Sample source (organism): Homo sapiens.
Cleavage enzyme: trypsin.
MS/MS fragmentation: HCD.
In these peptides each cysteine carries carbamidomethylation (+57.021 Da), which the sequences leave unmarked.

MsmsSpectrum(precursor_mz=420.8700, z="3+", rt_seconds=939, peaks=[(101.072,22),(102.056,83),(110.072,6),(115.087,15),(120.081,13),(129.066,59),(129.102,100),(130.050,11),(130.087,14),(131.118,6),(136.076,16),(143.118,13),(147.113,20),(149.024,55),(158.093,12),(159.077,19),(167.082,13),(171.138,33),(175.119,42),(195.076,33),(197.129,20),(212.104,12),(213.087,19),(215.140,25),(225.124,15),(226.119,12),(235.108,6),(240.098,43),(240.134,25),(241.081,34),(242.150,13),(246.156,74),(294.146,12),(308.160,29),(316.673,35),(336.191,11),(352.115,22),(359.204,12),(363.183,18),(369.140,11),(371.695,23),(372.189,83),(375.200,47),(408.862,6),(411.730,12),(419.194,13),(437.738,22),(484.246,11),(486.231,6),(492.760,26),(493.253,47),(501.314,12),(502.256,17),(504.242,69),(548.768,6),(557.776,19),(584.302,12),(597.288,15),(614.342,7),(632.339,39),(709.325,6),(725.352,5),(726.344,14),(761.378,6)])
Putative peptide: EQELQ(deam)KEEAR
Reliability: good
Next best: none in contention
Modifications: deamidation on Q5 | Formula: C51H85N15O22 | Bonds covered: 8 of 9 | Taxon: Homo sapiens
Marked peaks:
- a(1), 102.06
- y(6)-H2O++, 372.19
- y(2), 246.16
- y(4), 504.24
- y(8)-H2O++, 493.25
- y(3), 375.20
- b(2)-H2O, 240.10
- y(1), 175.12
- y(5), 632.34
- y(5)++, 316.67
- b(2)-NH3, 241.08
- y(5)-NH3++, 308.16
- y(7)++, 437.74
- Q immonium, 101.07
- y(9)-NH3++, 557.78
- y(8)++, 502.26
- y(1)-NH3, 158.09
- b(3)-H2O, 369.14
- y(4)-H2O, 486.23
- y(6), 761.38